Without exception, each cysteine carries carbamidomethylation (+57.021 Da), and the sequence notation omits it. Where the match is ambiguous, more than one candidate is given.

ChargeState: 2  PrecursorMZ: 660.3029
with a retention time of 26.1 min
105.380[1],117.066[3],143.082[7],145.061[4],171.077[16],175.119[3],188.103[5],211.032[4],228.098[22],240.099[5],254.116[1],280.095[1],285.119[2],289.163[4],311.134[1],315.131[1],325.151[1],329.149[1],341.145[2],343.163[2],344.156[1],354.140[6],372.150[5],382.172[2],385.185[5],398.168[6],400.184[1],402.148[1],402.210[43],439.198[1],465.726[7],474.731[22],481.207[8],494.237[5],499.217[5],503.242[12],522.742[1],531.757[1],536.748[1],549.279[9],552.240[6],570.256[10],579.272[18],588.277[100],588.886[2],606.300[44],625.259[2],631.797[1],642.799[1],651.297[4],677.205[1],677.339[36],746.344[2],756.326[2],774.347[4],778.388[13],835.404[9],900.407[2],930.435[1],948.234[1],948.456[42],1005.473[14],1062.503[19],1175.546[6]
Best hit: GSP(+15.99)GGP(+15.99)GTAGFP(+15.99)GGR
Confidence in the match: strong, 90%
Share of listed intensity explained: 90%; Cleavages seen: 13 of 14; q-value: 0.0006; Taxon: Mus musculus; Observed mass: 1318.591 Da; Stretches of unproven order: none
Annotated peaks:
588.277 y13++
606.300 y6
402.210 y4
948.456 y10
677.339 y7
228.098 int. P(+15.99)GG
474.731 y10++
1062.503 y12
579.272 y13-H2O++
171.077 int. P(+15.99)G
1005.473 y11
778.388 y8
503.242 y11++
835.404 y9
549.279 y5
465.726 y10-H2O++
143.082 int. P(+15.99)G-CO
1175.546 y13
354.140 b5-H2O
398.168 int. P(+15.99)GGP(+15.99)G
372.150 b5
494.237 y11-H2O++
385.185 y4-NH3
240.099 b3-H2O
499.217 int. P(+15.99)GGP(+15.99)GT
651.297 p-H2O++
145.061 b2
289.163 y3
117.066 a2
175.119 y1
285.119 int. GGP(+15.99)G
343.163 int. P(+15.99)GTA
341.145 int. P(+15.99)GGP(+15.99)
625.259 b8-H2O
344.156 a5
522.742 y12-H2O++
329.149 int. GP(+15.99)GT
531.757 y12++
400.184 int. P(+15.99)GTAG
315.131 b4
631.797 y14++

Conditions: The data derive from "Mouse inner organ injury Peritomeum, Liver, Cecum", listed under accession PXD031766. Sample source (organism): Mus musculus. Sample conditions: strain: C57BL/6J; genotype: wild type; material: peritoneum; site: distant wound; treatment: surface matrix labeling with NHS-biotin and distant injury; time: 24 hours post injury; extract: streptavidin pulldown of biotin-labeled matrix. Digestion protease: trypsin. Precursors were fragmented using HCD; instrument: Q Exactive HF.